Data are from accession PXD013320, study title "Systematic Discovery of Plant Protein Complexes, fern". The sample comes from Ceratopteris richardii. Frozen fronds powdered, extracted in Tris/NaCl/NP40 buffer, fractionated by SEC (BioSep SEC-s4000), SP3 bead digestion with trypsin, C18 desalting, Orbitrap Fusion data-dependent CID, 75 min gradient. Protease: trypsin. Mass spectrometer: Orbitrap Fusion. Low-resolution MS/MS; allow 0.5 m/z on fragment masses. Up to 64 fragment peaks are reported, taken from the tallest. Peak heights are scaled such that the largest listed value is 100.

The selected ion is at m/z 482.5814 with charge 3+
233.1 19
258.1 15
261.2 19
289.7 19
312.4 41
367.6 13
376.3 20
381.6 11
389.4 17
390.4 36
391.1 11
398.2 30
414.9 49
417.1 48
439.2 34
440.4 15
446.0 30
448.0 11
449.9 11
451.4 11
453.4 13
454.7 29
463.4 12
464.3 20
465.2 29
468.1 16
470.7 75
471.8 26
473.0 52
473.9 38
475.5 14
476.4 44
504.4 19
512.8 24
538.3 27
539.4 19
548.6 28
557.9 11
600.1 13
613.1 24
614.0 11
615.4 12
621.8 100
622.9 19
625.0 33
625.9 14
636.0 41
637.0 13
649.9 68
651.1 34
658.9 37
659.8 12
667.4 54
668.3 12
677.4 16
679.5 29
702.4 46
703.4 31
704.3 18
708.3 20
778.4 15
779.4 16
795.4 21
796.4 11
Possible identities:
* FKDIFQEVYEK, 0.99
Mods: none; Formula: C69H100N14O20; Theoretical neutral mass: 1444.7238 Da; Mass error: -1.0 ppm; Bonds covered: 6 of 10; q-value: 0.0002; Observed mass: 1444.722 Da
Annotated peaks: y(2)-H2O or b(2)-H2O = 258.1 | b(6)^2 = 390.4 | b(3) = 391.1 | y(6)^2 = 398.2 | y(3) = 439.2 | b(7)^2 = 454.7 | b(4) or b(8)^2 = 504.4 | y(4) = 538.3 | y(10)^2 = 649.9 | y(5) = 667.4 | y(5) iso1 = 668.3 | b(6) = 779.4 | y(6) = 795.4 | y(6) iso1 = 796.4